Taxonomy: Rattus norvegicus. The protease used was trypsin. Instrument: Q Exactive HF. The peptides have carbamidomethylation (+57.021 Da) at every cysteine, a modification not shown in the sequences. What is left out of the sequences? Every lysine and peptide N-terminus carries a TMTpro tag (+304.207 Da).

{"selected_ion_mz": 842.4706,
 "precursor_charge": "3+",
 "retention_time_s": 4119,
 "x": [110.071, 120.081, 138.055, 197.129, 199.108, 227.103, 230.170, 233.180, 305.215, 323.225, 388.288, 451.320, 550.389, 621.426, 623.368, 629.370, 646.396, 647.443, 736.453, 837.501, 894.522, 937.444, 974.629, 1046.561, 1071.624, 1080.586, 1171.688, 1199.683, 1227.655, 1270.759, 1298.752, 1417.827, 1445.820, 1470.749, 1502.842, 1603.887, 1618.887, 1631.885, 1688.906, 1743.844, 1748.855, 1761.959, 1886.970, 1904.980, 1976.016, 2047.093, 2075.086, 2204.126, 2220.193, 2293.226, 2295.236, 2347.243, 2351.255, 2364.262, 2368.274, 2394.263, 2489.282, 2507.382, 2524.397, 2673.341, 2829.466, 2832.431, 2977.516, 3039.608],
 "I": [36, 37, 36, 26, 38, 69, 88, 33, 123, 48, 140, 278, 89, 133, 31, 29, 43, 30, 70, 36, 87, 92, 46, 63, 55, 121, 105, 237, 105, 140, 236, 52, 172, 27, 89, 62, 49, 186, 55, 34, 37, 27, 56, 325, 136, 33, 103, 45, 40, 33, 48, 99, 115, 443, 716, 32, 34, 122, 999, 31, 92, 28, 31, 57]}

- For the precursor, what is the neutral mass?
  Take the m/z, subtract 1.00728, multiply what remains by 3, and you get 2524.390 Da.

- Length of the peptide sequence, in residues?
  18 residues long.

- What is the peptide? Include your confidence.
  QGRPTINQVFGEGTDAVK
Confidence: 99%

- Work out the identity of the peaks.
  b15 at 1904.980 | y1 at 451.320 | b8 at 1199.683 | b9 at 1298.752 | b12 at 1631.885 | b10 at 1445.820 | a9 at 1270.759 | b16 at 1976.016 | y3 at 621.426 | tag ion at 305.215 | y8 at 1080.586 | y9 at 1227.655 | a8 at 1171.688 | b17 at 2075.086 | y2 at 550.389 | b11 at 1502.842 | y6 at 894.522 | y4 at 736.453 | a12 at 1603.887 | b15-H2O at 1886.970 | b7 at 1071.624 | b13 at 1688.906 | a10 at 1417.827 | b3 at 646.396 | F immonium at 120.081 | y5 at 837.501 | a17 at 2047.093 | b3-NH3 at 629.370